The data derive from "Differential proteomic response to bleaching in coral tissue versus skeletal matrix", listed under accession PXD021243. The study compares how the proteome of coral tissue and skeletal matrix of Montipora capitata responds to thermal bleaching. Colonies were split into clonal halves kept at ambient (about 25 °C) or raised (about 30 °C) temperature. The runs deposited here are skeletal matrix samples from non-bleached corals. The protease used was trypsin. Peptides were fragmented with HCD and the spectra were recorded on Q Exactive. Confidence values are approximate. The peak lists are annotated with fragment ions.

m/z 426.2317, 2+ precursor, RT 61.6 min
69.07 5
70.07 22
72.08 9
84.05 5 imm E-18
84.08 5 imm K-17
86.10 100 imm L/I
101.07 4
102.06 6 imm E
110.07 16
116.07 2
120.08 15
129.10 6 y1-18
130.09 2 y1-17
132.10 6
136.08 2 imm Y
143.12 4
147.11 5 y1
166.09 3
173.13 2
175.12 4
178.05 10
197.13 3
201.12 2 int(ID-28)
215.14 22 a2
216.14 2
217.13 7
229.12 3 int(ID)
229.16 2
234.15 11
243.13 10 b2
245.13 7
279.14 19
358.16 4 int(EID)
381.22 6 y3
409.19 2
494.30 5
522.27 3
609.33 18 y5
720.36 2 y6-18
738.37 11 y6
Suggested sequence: LEIDAYK
Match confidence: 0.75
Other contenders: DLEIAYK 0.10; LEDIAYK 0.05
Precursor neutral mass: 850.449 Da